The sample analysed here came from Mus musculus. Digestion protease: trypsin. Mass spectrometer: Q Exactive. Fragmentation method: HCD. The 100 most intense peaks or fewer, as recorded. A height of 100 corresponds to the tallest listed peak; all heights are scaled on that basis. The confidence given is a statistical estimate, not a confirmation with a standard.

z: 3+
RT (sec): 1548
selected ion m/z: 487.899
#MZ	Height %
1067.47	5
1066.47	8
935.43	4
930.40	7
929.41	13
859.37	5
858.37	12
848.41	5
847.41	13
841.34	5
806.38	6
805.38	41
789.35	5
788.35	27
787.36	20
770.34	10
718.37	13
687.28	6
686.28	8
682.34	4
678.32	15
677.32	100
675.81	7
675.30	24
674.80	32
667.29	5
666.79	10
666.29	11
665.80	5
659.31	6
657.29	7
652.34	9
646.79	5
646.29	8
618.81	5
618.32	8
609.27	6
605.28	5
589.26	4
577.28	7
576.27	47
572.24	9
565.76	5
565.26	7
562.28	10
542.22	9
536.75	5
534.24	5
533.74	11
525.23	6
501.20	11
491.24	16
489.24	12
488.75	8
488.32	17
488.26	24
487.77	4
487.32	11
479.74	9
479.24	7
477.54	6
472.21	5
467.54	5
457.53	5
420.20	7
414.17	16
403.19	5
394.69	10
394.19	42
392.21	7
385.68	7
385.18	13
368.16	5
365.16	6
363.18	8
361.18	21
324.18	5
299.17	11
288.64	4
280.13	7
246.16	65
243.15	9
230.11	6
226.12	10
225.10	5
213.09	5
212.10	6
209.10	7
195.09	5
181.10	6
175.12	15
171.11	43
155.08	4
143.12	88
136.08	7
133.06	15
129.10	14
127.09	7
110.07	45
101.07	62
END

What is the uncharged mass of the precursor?
Take the m/z, subtract 1.00728, multiply what remains by 3, and you get 1460.675 Da.

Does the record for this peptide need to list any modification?
The answer is no.

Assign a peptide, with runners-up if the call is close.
{"IGPQHAATNASHGSN": "99%"}

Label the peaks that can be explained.
101.07  imm(Q)
110.07  imm(H)
133.06  y1+
143.12  a2+
171.11  b2+
363.18  internal-PQH
414.17  y4+
420.20  internal-GPQH
501.20  y5+
525.23  y11-NH3++
533.74  y11++
534.24  y11++ M+1
572.24  y6+
589.26  y12-NH3++
646.29  y13++
665.80  y14-H2O++
666.29  y14-NH3++
666.79  y14-NH3++ M+1
667.29  y14-NH3++ M+2
674.80  y14++
675.30  y14++ M+1
686.28  y7+
687.28  y7+ M+1
841.34  y9-NH3+
858.37  y9+
859.37  y9+ M+1
929.41  y10+
930.40  y10+ M+1
1066.47  y11+
1067.47  y11+ M+1

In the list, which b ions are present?
b2.